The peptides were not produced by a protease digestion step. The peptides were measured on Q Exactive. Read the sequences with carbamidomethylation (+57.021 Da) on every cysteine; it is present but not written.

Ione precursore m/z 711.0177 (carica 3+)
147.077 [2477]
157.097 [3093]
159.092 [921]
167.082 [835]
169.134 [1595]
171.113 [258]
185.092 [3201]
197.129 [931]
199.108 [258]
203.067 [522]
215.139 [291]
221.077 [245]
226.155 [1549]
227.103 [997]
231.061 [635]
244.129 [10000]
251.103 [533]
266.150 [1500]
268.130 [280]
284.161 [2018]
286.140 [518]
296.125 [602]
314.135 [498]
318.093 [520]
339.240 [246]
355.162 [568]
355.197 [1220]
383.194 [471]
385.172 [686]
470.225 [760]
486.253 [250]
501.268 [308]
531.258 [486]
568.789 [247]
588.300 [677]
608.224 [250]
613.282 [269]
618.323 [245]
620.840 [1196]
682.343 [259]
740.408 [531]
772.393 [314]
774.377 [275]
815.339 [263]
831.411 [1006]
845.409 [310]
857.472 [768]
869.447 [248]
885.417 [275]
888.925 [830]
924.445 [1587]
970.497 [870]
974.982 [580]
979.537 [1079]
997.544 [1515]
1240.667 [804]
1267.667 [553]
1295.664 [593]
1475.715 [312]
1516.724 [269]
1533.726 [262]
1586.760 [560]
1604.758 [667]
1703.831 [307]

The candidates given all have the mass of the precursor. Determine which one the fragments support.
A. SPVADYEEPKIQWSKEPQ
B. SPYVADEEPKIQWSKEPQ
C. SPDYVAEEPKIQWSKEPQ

Option A.

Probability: 99%
Fragment assignments: y1 at 147.077; y2 at 244.129; y4 at 501.268; y5 at 588.300; y6 at 774.377; y10 at 1240.667; y10^2+ at 620.840; y13^2+ at 831.411; y14^2+ at 888.925; y15^2+ at 924.445; b2 at 185.092; b3 at 284.161; b4 at 355.197; b5 at 470.225; y2-NH3 at 227.103; y3-H2O at 355.162; y5-NH3^2+ at 286.140; y7-NH3 at 885.417; b2-H2O at 167.082; b3-H2O at 266.150; a2 at 157.097; int. PV-CO at 169.134; int. VA at 171.113; int. PV at 197.129; int. PK at 226.155; int. PKI at 339.240; int. PVAD at 383.194; int. WSKE at 531.258; int. PKIQWS at 740.408; imm. W at 159.092